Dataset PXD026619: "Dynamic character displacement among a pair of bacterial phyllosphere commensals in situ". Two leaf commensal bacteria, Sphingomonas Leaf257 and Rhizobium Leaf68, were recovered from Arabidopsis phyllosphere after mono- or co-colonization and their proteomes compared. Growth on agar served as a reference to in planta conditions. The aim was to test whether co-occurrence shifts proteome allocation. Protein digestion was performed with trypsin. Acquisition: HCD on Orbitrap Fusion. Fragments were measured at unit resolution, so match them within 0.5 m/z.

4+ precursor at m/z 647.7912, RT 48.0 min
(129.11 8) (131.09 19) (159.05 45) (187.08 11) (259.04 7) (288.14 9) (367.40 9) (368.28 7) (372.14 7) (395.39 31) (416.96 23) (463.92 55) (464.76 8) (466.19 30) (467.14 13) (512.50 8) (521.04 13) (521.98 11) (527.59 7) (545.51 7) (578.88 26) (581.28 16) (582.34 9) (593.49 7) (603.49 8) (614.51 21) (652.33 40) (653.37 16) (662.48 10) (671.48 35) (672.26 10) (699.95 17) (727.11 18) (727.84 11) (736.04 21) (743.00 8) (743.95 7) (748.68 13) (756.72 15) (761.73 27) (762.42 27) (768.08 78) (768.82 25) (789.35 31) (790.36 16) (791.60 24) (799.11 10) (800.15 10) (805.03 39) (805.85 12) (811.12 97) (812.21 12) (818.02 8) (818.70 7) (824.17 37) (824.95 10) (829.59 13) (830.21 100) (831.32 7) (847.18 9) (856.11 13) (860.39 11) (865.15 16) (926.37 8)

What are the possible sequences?
1) TGEGFRLVEEENADDHHADSFGR: 99%

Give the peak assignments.
131.09 a2, 159.05 b2, 288.14 b3, 395.39 y7(2+), 463.92 y8(2+), 466.19 y4, 467.14 y4 13C, 578.88 y10(2+), 581.28 y5, 614.51 y11(2+), 652.33 y6, 653.37 y6 13C, 671.48 y12(2+), 699.95 y18(3+), 736.04 y13(2+), 768.08 y20(3+), 789.35 y7, 790.36 y7 13C, 811.12 y21(3+), 860.39 b8, 865.15 y15(2+), 926.37 y8

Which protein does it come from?
glycine dehydrogenase (aminomethyl-transferring) (gcvPB, A0A7Y7UQV4, Sphingomonas sanguinis), residues 330 to 352; it is shared, with other genes numbering 3.

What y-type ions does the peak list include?
y4, y5, y6, y7, y8, y10, y11, y12, y13, y15, y18, y20 and y21.

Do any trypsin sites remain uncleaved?
The sequence shows 1: after R6.